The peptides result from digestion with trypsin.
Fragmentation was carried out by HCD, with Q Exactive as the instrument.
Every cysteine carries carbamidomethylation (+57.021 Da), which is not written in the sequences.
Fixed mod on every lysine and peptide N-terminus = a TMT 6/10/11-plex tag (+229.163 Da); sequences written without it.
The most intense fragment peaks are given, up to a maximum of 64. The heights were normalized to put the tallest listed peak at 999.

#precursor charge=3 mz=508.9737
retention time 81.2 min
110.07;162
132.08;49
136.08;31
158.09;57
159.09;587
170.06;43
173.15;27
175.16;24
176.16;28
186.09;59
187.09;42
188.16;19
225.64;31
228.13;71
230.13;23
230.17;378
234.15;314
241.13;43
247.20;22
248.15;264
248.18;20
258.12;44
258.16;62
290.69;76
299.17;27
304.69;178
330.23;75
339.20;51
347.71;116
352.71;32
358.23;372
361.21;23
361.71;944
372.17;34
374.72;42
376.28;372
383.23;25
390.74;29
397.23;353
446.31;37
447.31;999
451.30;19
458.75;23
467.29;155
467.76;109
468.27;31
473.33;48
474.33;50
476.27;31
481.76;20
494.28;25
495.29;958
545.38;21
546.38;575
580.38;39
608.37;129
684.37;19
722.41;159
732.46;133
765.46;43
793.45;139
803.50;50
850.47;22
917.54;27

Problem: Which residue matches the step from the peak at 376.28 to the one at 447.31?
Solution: Peak-to-peak difference 71.03; matches alanine (A), residue mass 71.04.

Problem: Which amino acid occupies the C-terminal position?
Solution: K, that is, lysine.

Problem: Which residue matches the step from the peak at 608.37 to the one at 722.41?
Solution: The residue matching the gap of 114.04 is asparagine (N), residue mass 114.04.

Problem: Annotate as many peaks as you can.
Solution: 376.28 is y1 | 447.31 is y2 | 546.38 is y3 | 732.46 is y4 | 803.50 is y5 | 917.54 is y6 | 358.23 is b1 | 495.29 is b2 | 248.15 is b2²⁺ | 608.37 is b3 | 304.69 is b3²⁺ | 722.41 is b4 | 361.71 is b4²⁺ | 793.45 is b5 | 397.23 is b5²⁺ | 352.71 is b4-H2O²⁺ | 481.76 is b6-NH3²⁺ | 330.23 is a1 | 467.29 is a2 | 580.38 is a3 | 765.46 is a5 | 158.09 is internal NA-CO | 186.09 is internal NA | 228.13 is internal IN | 230.13 is internal AW-CO | 258.12 is internal AW | 299.17 is internal INA | 372.17 is internal NAW | 110.07 is Imm-H | 159.09 is Imm-W | 230.17 is tag ion

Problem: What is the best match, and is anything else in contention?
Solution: QHINAWVAK
Assignment confidence: secure, 99%
Not ruled out: none found

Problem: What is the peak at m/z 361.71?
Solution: The m/z 361.71 peak is b4²⁺, meaning the first 4 residues (QHIN), charge 2+.

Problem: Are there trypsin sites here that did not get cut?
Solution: Missed cleavages: none.

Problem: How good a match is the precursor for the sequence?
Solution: The calculated m/z equals 508.9732; accordingly, the error equals +0.9 ppm.

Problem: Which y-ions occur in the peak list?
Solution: y1, y2, y3, y4, y5 and y6.